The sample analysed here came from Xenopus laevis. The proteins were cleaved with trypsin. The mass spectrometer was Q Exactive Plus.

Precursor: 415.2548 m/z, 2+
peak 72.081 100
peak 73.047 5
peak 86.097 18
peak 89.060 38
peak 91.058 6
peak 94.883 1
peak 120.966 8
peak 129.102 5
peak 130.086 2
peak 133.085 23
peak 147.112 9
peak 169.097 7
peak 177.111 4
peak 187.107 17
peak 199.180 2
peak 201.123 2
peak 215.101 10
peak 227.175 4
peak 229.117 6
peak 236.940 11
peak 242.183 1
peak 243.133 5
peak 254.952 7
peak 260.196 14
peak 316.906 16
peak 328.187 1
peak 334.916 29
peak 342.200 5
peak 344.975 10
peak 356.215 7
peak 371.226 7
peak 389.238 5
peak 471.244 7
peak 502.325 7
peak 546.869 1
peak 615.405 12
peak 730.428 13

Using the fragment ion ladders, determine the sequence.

The precursor is at m/z 415.2548, its charge is 2+, and its neutral mass is 828.495 Da.

From a start of water plus a proton (19.018), the y ions read from the C-terminal end:
y1 147.112: +128.094 = K
y2 260.196: +113.084 = L/I
y3 389.238: +129.042 = E
y4 502.325: +113.087 = L/I
y5 615.405: +113.080 = L/I
y6 730.428: +115.023 = D
Taking the last y ion from MH+ leaves 99.07 = V

b ladder as read from the N-terminus, with a proton (1.007) as the base:
b2 215.101: +214.094 = a gap that could be D + V
b3 328.187: +113.086 = L/I

Record: peptide VDLLELK, matched; mass 828.496 Da, calculated. Note that the steps do not separate L from I.

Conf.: high
Marked peaks:
mz,ion
147.11,y1
260.20,y2
389.24,y3
502.33,y4
615.41,y5
730.43,y6
215.10,b2
328.19,b3
129.10,y1-H2O
130.09,y1-NH3
242.18,y2-H2O
371.23,y3-H2O
187.11,a2
199.18,int LL-CO
201.12,int DL-CO
227.18,int LL
229.12,int DL
243.13,int LE
342.20,int DLL
356.22,int LLE
471.24,int DLLE
72.08,immonium V
86.10,immonium L/I